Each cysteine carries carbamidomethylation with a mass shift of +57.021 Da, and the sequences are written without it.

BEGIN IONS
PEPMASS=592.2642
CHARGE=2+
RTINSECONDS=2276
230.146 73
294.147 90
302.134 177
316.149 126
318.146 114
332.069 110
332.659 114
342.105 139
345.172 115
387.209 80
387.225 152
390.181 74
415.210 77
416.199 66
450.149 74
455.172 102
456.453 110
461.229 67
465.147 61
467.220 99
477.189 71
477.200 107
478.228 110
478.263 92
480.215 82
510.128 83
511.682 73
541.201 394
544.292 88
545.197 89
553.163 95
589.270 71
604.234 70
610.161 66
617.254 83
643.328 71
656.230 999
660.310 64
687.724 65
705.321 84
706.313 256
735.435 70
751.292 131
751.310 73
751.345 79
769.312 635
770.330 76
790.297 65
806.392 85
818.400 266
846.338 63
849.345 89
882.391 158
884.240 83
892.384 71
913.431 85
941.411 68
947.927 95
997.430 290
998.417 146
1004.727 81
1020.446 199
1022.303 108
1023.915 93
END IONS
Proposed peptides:
- VSDLIDSCM(+15.99)K - 99%
PTMs: oxidation on M9 | Monoisotopic mass: 1182.5261 Da | Precursor mass error: -10.3 ppm | Peptide ends: one end was not made by the enzyme | Residues whose order the peaks leave open: V1-S2, S7-C8, M9-K10
Assignments: y2-CH4SO (230.146), y2 (294.147), b3 (302.134), SDL internal (316.149), b4 (415.210), DSCM(+15.99) internal (510.128), y4 (541.201), b6 (643.328), y5 (656.230), y6-CH4SO (705.321), y6-H2O (751.310), y6 (769.312), y7-CH4SO (818.400), y7 (882.391), y8 (997.430)

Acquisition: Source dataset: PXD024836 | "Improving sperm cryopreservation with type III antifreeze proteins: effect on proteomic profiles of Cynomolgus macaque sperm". Conditions of this sample: organism: Macaca fascicularis; material: sperm. The digest was prepared with trypsin. Spectra were acquired on timsTOF Pro.